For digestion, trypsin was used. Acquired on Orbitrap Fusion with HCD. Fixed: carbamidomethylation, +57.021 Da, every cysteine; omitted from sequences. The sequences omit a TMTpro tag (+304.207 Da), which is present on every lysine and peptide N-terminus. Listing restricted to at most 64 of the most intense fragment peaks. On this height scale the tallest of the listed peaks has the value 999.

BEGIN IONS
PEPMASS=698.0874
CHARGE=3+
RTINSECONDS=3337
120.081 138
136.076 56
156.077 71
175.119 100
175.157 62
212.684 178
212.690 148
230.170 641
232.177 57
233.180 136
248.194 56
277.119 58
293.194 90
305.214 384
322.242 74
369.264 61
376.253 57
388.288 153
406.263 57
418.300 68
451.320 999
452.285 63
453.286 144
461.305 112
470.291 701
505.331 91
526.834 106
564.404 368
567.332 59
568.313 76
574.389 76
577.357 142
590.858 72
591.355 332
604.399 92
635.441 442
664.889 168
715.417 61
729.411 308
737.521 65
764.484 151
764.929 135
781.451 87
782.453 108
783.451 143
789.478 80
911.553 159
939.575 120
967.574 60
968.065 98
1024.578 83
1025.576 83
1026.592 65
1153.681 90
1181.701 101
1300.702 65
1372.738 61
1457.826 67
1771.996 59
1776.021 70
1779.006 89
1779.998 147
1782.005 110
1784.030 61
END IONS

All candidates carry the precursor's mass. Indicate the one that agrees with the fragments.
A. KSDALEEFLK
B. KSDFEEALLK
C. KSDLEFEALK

C, peptide KSDLEFEALK. A count of matched b and y ions gives 8 for A, 8 for B and 17 for C.

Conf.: 99%
Peak assignments: y1 at 451.320; y2 at 564.404; y3 at 635.441; y4 at 764.484; y5 at 911.553; y7 at 1153.681; b1 at 737.521; b1++ at 369.264; b3 at 939.575; b3++ at 470.291; b4++ at 526.834; b5 at 1181.701; b5++ at 591.355; b6++ at 664.889; b7 at 1457.826; b7++ at 729.411; b8++ at 764.929; int EF at 277.119; immonium F at 120.081; intact tag at 305.214